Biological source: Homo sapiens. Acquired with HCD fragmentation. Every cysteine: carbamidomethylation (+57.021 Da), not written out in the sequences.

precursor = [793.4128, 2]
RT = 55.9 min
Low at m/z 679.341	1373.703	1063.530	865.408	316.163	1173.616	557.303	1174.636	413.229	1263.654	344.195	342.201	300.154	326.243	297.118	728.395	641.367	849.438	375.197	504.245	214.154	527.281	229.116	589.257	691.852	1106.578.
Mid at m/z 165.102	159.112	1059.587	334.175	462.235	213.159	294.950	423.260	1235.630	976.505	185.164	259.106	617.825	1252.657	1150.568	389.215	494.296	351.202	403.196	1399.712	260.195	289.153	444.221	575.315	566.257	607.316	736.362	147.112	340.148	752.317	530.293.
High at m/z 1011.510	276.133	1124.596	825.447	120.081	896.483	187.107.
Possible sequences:
1) SVFQIDAPSFAYLK: confident, 99%
Formula: C76H112N16O21; Calculated monoisotopic mass: 1584.8188 Da; Mass error: -4.9 ppm; Intensity explained: 76%; Organism: Homo sapiens; Measured neutral mass: 1584.811 Da; Residues the ladder does not order: S1-V2
Fragment assignments:
147.112,y1
260.195,y2
423.260,y3
494.296,y4
641.367,y5
728.395,y6
825.447,y7
413.229,y7²⁺
896.483,y8
1011.510,y9
1124.596,y10
1252.657,y11
1399.712,y12
187.107,b2
334.175,b3
462.235,b4
575.315,b5
1106.578,y10-H2O
1235.630,y11-NH3
617.825,y11-H2O²⁺
691.852,y12-NH3²⁺
316.163,b3-H2O
444.221,b4-H2O
557.303,b5-H2O
159.112,a2
229.116,int(ID)
276.133,int(FQ)
300.154,int(IDA)
389.215,int(FQI)
403.196,int(APSF)
504.245,int(FQID)
566.257,int(PSFAY)
679.341,int(PSFAYL)
120.081,immonium F